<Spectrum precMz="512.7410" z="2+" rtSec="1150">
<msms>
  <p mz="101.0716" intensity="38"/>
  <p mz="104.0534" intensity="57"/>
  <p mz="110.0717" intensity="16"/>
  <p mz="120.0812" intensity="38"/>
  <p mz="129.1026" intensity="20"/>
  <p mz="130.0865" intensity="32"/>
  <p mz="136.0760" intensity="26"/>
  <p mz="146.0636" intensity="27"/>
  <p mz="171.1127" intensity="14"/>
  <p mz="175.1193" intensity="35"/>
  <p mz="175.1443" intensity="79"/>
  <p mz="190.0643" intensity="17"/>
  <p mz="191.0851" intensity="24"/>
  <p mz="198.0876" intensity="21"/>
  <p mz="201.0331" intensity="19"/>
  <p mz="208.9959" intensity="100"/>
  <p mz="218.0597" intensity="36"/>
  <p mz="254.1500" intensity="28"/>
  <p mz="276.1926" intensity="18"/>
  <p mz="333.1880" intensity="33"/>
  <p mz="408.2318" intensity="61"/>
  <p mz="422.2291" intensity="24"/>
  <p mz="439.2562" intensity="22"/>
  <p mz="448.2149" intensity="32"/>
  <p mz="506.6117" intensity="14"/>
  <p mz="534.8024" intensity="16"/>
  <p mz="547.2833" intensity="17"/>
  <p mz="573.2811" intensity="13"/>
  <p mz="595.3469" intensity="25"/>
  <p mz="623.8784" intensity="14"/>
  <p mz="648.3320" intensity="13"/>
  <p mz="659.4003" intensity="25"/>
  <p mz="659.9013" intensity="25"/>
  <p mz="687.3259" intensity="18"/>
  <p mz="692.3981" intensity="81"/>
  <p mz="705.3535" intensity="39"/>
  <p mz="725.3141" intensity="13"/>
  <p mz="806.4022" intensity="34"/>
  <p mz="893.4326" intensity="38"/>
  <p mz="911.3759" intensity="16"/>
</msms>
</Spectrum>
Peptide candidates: {"MSTGTVDSAR": "confident, 99%"}
Modifications: none | Mass error: +1.9 ppm | Matched intensity: 26% | Cleavages seen: 8 of 9 | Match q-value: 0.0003 | Neutral mass: 1023.467 Da | Residues whose order the peaks leave open: S8-A9
Peak annotations:
ion	m/z
y1	175.1193
y3	333.1880
y4	448.2149
y5	547.2833
y6	648.3320
y7	705.3535
y8	806.4022
y9	893.4326
a2	191.0851
imm. M	104.0534

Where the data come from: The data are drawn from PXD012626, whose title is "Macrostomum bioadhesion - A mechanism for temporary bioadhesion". Taxon: Macrostomum lignano. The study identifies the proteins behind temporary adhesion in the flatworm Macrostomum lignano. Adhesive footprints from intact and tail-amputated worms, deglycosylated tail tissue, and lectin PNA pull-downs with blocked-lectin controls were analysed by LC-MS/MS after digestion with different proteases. Experimental condition: strain: DV1; material: tail tissue; extract: deglycosylated. Enzymatic digestion was performed using trypsin. The instrument was Q Exactive, and the fragmentation method was HCD.